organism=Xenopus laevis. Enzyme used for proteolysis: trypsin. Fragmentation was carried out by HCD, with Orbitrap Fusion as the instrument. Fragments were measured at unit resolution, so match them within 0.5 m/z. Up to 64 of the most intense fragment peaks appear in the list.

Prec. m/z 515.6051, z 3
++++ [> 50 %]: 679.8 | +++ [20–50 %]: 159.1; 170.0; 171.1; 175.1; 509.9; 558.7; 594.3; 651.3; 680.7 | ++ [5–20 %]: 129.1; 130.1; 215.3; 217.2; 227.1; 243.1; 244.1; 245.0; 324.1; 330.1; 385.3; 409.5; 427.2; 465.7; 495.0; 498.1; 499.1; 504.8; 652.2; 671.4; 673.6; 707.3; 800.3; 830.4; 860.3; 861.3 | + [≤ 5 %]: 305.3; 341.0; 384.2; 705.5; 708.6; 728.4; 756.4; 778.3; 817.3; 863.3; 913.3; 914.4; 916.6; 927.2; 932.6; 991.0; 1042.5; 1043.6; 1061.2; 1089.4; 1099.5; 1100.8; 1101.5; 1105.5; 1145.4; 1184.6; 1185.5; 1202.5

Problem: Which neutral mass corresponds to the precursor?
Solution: 1543.793 Da, which is the difference m/z − 1.00728 multiplied by 3.

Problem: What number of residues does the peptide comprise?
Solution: Number of residues: 13.

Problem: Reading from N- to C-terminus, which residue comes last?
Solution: Arginine [R].

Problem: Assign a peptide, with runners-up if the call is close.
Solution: WGNAGELMEIIRR
Match confidence: 99%
Runners-up: -

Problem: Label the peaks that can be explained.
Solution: 159.1 immonium W | 175.1 y_1 | 215.3 b_4++ | 330.1 a_3 | 409.5 y_6++ | 427.2 y_3-NH3 | 465.7 y_7++ | 509.9 precursor-H2O+++ | 558.7 y_9++ | 594.3 y_10++ | 651.3 y_11++ | 679.8 y_12++ | 728.4 b_7 | 817.3 y_6 | 1101.5 b_10